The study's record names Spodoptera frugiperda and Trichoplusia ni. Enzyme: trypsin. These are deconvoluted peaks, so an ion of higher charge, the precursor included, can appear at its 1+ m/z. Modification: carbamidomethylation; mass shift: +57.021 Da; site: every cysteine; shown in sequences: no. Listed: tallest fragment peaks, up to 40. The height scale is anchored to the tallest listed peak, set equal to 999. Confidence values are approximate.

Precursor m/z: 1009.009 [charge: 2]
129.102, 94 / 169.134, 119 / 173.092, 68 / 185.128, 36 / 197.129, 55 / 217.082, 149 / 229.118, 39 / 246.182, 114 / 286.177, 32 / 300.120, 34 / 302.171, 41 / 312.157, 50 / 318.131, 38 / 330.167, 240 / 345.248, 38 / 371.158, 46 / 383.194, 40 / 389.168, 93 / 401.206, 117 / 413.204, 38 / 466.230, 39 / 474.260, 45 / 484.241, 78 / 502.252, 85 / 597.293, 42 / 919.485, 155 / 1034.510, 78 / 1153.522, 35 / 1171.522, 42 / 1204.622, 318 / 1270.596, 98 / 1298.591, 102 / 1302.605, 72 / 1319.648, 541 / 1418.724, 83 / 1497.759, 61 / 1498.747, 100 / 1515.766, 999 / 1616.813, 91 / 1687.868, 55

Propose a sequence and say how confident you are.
{"TDIATPVN[Deamidated]GLDSNTNSAVKV": "very strong"}

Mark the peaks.
169.134 → PV-CO internal
173.092 → AT internal
185.128 → IA internal
197.129 → PV internal
217.082 → b2
229.118 → DI internal
246.182 → y2
286.177 → IAT internal
302.171 → a3
312.157 → b3-H2O
330.167 → b3
345.248 → y3
383.194 → b4-H2O
401.206 → b4
413.204 → TPVN[Deamidated] internal
474.260 → a5
484.241 → b5-H2O
502.252 → b5
597.293 → PVN[Deamidated]GLD internal
919.485 → y9
1034.510 → y10
1204.622 → y12
1302.605 → y13-NH3
1319.648 → y13
1418.724 → y14
1497.759 → y15-H2O
1498.747 → y15-NH3
1515.766 → y15
1616.813 → y16
1687.868 → y17

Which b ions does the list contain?
b2, b3, b4 and b5.